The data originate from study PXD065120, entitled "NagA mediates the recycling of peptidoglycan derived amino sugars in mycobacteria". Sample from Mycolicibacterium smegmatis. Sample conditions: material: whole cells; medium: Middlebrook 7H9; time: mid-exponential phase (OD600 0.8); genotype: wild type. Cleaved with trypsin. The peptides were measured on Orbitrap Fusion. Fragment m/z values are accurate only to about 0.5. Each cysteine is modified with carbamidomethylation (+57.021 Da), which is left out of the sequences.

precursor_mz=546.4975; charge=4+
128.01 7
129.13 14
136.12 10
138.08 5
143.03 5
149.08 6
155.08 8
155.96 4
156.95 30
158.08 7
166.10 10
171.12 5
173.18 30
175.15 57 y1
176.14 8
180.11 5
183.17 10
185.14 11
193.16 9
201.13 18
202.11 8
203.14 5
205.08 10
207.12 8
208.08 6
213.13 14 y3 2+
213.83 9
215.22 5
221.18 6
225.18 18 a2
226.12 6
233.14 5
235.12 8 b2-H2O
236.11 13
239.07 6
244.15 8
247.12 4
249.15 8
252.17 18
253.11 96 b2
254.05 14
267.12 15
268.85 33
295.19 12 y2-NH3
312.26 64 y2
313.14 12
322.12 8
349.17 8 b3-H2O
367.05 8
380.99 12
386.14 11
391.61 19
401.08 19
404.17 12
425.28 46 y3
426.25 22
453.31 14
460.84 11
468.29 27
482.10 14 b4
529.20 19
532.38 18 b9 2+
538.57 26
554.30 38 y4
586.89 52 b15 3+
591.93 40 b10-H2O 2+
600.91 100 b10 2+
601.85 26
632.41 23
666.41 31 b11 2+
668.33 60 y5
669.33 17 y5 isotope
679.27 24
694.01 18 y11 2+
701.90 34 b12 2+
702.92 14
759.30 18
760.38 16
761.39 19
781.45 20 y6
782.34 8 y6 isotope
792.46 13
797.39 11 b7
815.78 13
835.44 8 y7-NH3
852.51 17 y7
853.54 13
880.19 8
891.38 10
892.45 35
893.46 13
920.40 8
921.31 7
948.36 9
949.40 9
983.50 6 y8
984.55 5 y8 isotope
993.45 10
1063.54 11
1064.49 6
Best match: DHNDTVDHEHMALNEIHR, 99%
Modified residues: none
Calculated mass: 2181.9610 Da
Explained intensity: 47%